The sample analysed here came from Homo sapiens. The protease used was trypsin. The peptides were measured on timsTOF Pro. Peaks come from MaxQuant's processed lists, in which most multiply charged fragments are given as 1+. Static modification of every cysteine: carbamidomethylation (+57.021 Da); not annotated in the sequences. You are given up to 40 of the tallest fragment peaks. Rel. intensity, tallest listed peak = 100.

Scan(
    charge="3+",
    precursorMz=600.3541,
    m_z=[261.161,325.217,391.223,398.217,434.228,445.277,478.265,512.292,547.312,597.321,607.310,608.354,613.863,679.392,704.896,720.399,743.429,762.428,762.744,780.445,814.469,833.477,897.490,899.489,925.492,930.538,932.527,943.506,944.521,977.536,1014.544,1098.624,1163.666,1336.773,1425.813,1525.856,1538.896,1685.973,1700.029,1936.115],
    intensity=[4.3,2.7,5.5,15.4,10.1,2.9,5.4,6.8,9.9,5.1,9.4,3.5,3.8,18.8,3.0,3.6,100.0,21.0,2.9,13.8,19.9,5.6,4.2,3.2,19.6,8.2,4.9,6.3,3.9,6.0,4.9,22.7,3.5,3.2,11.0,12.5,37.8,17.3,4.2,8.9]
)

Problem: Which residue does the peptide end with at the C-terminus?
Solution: Lysine [K].

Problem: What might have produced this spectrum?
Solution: IFLAQKPAPLLESPFK
Reliability: 0.99
Next best: none

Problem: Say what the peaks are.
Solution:
- b2+, 261.161
- b4+, 445.277
- y4+, 478.265
- y5+, 607.310
- y11++, 613.863
- y13-NH3++, 704.896
- y6+, 720.399
- y7+, 833.477
- y8+, 930.538
- y10+, 1098.624
- y12-H2O+, 1336.773
- y13+, 1425.813
- y14+, 1538.896
- y15+, 1685.973

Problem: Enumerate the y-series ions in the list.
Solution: y4, y5, y6, y7, y8, y10, y11, y13, y14 and y15.

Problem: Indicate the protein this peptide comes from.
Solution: AP-3 complex subunit beta-1 (AP3B1, O00203), residues 597 to 612.

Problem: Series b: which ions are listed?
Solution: b2 and b4.

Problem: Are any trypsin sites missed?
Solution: None.